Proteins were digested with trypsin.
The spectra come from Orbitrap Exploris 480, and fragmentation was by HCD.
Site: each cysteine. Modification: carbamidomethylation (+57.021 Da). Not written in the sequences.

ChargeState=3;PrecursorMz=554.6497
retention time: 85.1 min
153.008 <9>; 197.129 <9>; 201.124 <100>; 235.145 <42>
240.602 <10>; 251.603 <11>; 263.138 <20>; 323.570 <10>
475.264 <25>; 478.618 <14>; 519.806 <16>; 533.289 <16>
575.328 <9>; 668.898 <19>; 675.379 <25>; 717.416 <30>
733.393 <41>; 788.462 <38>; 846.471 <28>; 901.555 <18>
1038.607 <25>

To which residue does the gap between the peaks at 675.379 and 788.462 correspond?
Measured gap 113.083 versus residue mass 113.084: a match to leucine or isoleucine (L/I).

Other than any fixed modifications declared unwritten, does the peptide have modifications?
Nope.

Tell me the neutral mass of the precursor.
It is 1660.927 Da, since (m/z − 1.00728) × 3 gives that value.

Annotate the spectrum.
475.264 is y4, 675.379 is y6, 788.462 is y7, 901.555 is y8, 1038.607 is y9, 519.806 is y9^2, 668.898 is y12^2, 717.416 is y13^2, 201.124 is a2

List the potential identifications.
DIPANIHLLTVTAQR
Conf.: confident

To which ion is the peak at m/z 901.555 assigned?
m/z 901.555 represents y8, namely the last 8 residues (LLTVTAQR), charge 1+.